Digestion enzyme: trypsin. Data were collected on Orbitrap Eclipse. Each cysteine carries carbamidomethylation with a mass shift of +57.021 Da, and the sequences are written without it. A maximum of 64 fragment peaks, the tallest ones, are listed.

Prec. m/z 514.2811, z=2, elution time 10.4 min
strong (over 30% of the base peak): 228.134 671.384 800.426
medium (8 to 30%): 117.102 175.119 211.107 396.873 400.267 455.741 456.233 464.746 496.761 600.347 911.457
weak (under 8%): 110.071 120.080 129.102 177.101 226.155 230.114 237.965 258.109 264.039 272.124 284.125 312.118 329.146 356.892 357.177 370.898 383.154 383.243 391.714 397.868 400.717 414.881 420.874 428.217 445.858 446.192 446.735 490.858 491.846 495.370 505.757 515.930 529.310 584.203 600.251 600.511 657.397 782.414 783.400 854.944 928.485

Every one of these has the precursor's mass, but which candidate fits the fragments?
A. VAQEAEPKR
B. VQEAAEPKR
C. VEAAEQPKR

B, i.e. VQEAAEPKR. Compare the matched b and y ions: 7 for A, 12 for B and 4 for C.

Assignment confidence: confident
Labelled peaks: 800.426: y7, 671.384: y6, 228.134: b2, 455.741: y8-H2O(2+), 600.347: y5, 456.233: y8-NH3(2+), 400.267: y3, 211.107: b2-NH3, 464.746: y8(2+), 911.457: y8-NH3, 175.119: y1, 529.310: y4, 357.177: b3, 928.485: y8, 782.414: y7-H2O, 258.109: QE internal, 400.717: y7(2+), 226.155: PK internal, 329.146: QEA internal, 783.400: y7-NH3, 383.243: y3-NH3, 272.124: EAA internal, 391.714: y7-H2O(2+), 428.217: b4, 230.114: QE-CO internal